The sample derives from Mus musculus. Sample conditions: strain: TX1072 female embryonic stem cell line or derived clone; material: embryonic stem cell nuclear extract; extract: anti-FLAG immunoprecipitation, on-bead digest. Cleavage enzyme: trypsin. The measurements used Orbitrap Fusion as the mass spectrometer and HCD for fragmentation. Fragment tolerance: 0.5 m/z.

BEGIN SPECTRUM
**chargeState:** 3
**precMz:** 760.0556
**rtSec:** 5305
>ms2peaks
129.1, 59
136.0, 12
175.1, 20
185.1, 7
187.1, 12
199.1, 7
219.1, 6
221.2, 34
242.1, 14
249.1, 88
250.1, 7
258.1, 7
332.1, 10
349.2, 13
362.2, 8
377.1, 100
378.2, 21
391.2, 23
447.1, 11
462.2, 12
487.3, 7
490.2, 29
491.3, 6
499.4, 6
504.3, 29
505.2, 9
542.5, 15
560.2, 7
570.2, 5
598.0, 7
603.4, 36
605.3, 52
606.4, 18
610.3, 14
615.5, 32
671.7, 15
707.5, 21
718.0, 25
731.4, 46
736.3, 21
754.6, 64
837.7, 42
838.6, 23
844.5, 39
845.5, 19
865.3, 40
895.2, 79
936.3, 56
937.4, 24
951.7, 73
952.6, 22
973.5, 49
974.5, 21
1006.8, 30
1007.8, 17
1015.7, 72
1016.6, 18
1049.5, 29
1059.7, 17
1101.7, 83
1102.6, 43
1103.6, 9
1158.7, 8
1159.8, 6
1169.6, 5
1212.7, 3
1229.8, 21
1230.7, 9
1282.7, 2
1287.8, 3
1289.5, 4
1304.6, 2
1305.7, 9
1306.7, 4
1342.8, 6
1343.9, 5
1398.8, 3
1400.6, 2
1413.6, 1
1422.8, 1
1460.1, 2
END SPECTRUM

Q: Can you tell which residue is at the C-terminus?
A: Arginine (R).

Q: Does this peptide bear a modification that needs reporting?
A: Modified: yes (cyclisation to pyroglutamate on the N-terminus).

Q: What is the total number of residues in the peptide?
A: 19 amino acid residues.

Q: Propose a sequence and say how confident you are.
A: [Gln->pyro-Glu]-QHQLDMEALKQELQVLSER (99%)

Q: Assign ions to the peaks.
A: 175.1 -> y1 | 221.2 -> a2 | 249.1 -> b2 | 349.2 -> a3 | 377.1 -> b3 | 378.2 -> b3 M+1 | 391.2 -> y3 | 462.2 -> a4 | 490.2 -> b4 | 491.3 -> b4 M+1 | 504.3 -> y4 | 505.2 -> y4 M+1 | 542.5 -> y9-H2O^2+ | 603.4 -> y5 | 605.3 -> b5 | 606.4 -> b5 M+1 | 615.5 -> y10^2+ | 707.5 -> y12^2+ | 718.0 -> b12^2+ | 731.4 -> y6 | 736.3 -> b6 | 837.7 -> y14^2+ | 844.5 -> y7 | 845.5 -> y7 M+1 | 865.3 -> b7 | 895.2 -> y15^2+ | 936.3 -> b8 | 937.4 -> b8 M+1 | 951.7 -> y16^2+ | 973.5 -> y8 | 974.5 -> y8 M+1 | 1015.7 -> y17^2+ | 1049.5 -> b9 | 1101.7 -> y9 | 1102.6 -> y9 M+1 | 1212.7 -> y10-NH3 | 1229.8 -> y10 | 1230.7 -> y10 M+1 | 1305.7 -> b11 | 1306.7 -> b11 M+1 | 1342.8 -> y11 | 1343.9 -> y11 M+1

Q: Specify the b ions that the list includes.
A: b2, b3, b4, b5, b6, b7, b8, b9, b11 and b12.

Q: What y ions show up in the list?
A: y1, y3, y4, y5, y6, y7, y8, y9, y10, y11, y12, y14, y15, y16 and y17.

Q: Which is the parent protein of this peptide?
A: TRIO and F-actin-binding protein (Triobp, Q99KW3), residues 1840 to 1858.